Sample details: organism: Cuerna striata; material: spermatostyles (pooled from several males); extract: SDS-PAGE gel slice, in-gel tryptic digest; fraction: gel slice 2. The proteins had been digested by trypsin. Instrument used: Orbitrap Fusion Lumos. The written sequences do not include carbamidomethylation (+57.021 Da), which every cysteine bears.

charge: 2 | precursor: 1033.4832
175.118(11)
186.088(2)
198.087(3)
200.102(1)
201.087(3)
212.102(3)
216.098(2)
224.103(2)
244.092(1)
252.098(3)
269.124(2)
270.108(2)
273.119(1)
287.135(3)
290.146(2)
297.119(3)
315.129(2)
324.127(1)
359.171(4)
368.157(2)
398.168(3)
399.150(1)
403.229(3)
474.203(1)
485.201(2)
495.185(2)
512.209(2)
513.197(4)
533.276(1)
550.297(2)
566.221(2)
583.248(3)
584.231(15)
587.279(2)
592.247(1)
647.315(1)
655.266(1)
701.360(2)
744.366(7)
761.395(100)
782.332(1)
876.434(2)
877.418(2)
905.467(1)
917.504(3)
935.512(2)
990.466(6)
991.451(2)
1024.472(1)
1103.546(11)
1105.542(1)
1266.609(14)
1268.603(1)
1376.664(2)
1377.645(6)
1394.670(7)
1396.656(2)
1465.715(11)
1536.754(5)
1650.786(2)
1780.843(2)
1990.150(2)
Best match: QSAENAAQYLNDPNFIDR, very strong
Intensity explained: 87%
Protein match: E1 ubiquitin-activating enzyme (g.42566, A0A1B6EJ56)
Observed mass: 2064.952 Da
Residues whose order the peaks leave open: Q1-S2, N11-D12, P13-N14
What each peak is: {"175.118": "y1", "186.088": "internal NA", "198.087": "b2-H2O", "200.102": "internal AQ", "201.087": "internal AE", "212.102": "internal PN", "216.098": "b2", "244.092": "internal EN", "269.124": "b3-H2O", "270.108": "b3-NH3", "273.119": "y2-NH3", "287.135": "b3", "290.146": "y2", "297.119": "internal AEN-H2O", "315.129": "internal AEN", "359.171": "internal PNF", "398.168": "b4-H2O", "399.150": "b4-NH3", "403.229": "y3", "512.209": "b5-H2O", "513.197": "b5-NH3", "533.276": "y4-NH3", "550.297": "y4", "583.248": "b6-H2O", "584.231": "b6-NH3", "587.279": "internal PNFID", "647.315": "y5-NH3", "655.266": "b7-NH3", "744.366": "y6-NH3", "761.395": "y6", "990.466": "y8", "1024.472": "p-H2O++", "1103.546": "y9", "1266.609": "y10", "1376.664": "y11-H2O", "1377.645": "y11-NH3", "1394.670": "y11", "1465.715": "y12", "1536.754": "y13", "1650.786": "y14"}